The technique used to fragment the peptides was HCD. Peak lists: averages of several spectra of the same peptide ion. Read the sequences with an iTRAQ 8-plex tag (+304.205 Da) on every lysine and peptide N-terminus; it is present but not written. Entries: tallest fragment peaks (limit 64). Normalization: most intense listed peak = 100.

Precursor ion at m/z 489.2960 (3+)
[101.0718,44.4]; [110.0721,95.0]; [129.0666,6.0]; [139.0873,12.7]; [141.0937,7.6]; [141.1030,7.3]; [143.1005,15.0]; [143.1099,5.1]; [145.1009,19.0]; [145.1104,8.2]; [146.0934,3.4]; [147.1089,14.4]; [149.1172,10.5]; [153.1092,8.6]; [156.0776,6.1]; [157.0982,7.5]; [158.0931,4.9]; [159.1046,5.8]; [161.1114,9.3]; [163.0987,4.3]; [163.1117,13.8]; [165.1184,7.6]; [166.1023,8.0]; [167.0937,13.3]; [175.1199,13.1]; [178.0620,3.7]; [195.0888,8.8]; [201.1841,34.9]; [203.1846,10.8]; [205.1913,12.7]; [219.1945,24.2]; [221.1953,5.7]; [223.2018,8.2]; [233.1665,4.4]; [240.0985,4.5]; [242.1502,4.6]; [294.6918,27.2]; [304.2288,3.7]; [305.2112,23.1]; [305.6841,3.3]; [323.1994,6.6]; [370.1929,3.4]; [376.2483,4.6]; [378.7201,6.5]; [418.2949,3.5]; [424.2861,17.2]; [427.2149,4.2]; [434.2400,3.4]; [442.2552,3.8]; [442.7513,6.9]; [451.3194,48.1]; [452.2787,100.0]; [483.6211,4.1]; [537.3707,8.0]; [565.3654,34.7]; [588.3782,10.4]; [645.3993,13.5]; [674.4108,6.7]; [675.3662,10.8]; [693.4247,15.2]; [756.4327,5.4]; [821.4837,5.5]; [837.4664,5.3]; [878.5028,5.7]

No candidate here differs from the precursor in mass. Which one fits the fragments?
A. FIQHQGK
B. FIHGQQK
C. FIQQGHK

Which one? C, FIQQGHK.

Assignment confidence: 99%
Peak assignments: Q immonium 101.07, H immonium 110.07, internal-GH-CO 167.09, internal-GH 195.09, internal-IQ 242.15, y2++ 294.69, whole tag 305.21, y3++ 323.20, y4-NH3++ 378.72, a1 424.29, y5-NH3++ 442.75, y1 451.32, b1 452.28, prec-NH3+++ 483.62, a2 537.37, b2 565.37, y2 588.38, y3 645.40, b3 693.42, y4-NH3 756.43, b4 821.48, b5 878.50